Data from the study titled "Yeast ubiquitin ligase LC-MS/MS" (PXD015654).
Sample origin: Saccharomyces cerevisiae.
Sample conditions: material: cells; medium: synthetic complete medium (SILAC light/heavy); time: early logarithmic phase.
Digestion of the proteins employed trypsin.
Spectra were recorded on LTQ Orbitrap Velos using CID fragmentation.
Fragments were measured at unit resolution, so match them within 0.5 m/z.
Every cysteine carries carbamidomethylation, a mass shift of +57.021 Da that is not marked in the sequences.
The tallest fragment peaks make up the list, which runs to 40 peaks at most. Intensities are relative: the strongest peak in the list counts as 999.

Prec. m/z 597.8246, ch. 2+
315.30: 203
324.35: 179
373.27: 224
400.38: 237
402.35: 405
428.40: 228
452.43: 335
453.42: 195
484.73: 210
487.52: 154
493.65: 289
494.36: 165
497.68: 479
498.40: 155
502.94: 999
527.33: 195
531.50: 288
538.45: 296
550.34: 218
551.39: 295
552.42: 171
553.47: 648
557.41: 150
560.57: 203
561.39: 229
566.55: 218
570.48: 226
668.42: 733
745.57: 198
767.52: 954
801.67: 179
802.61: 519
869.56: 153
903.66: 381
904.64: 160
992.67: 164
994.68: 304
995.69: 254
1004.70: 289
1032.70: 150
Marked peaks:
668.42  y6
767.52  y7
994.68  y9
497.68  y9 2+
315.30  b3
428.40  b4
527.33  b5
400.38  a4
Hits:
* LSNIVSQNDAK[+6.0201] (prob. 99%)
Molecular formula: C43[13C]6H85N15O19 | Intensity explained: 28% | Species: Saccharomyces cerevisiae | Measured neutral mass: 1193.635 Da